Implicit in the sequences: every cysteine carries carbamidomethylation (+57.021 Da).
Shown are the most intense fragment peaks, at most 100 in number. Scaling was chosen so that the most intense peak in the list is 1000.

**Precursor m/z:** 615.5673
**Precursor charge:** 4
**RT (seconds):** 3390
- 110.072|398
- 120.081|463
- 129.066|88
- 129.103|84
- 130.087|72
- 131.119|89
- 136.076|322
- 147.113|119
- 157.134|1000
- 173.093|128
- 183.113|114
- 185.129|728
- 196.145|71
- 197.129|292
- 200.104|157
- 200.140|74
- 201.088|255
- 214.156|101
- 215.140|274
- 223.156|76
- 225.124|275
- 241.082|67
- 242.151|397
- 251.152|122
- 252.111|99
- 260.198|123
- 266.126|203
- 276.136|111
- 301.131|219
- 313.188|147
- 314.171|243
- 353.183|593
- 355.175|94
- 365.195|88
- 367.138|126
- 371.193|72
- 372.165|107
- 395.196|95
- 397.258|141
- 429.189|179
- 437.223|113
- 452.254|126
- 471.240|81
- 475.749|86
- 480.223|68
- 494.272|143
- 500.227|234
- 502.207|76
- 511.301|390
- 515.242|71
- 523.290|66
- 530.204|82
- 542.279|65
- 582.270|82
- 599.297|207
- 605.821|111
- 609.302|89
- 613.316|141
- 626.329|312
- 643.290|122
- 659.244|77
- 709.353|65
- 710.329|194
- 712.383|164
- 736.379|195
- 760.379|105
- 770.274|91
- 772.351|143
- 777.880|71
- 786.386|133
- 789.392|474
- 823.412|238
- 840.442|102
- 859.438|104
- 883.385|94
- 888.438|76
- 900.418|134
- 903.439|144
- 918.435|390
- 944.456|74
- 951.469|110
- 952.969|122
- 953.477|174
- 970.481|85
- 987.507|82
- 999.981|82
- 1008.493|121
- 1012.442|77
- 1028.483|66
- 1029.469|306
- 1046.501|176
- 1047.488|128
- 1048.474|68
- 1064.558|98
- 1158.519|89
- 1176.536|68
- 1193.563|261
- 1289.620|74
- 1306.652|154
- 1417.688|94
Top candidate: LAQ[+0.9840]LQVAYHQLFQEYDNHIK
Confidence: toss-up
Runners-up: LAQLQ[+0.9840]VAYHQLFQEYDNHIK [toss-up]; LAQLQVAYHQLFQEYDNHIK selected as M+1 [long shot]
Protein match: NF-kappa-B essential modulator (IKBKG, Q9Y6K9); Residues: 227-246; Taxon: Homo sapiens; Observed mass: 2458.240 Da
Explained peaks (top candidate): 110.072 [immonium H], 120.081 [immonium F], 129.103 [y1-H2O], 130.087 [y1-NH3], 136.076 [immonium Y], 147.113 [y1], 157.134 [a2], 173.093 [internal AQ[+0.9840]-CO], 185.129 [b2], 201.088 [internal AQ[+0.9840]], 214.156 [internal LQ-CO], 223.156 [internal HI-CO], 242.151 [internal LQ], 251.152 [internal HI], 252.111 [internal NH], 260.198 [y2], 266.126 [internal HQ], 276.136 [internal FQ], 301.131 [internal YH], 314.171 [b3], 365.195 [internal NHI], 367.138 [internal DNH], 371.193 [internal Q[+0.9840]LQ], 372.165 [internal AYH], 395.196 [y6^2], 397.258 [y3], 429.189 [internal YHQ], 471.240 [internal VAYH], 480.223 [internal DNHI], 494.272 [y4-NH3], 500.227 [internal AYHQ], 511.301 [y4], 515.242 [y8-NH3^2], 530.204 [internal YDNH], 609.302 [y5-NH3], 626.329 [y5], 777.880 [y12-NH3^2], 786.386 [y12^2], 789.392 [y6], 900.418 [y7-H2O], 903.439 [y14^2], 918.435 [y7], 944.456 [y15-NH3^2], 952.969 [y15^2], 953.477 [y15^2 M+1], 1008.493 [y16-NH3^2], 1028.483 [y8-H2O], 1029.469 [y8-NH3], 1046.501 [y8], 1176.536 [y9-NH3], 1193.563 [y9], 1289.620 [y10-NH3], 1306.652 [y10], 1417.688 [y11-NH3]

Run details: The sample was sourced from Homo sapiens. Protease used: trypsin. Which fragmentation method? HCD.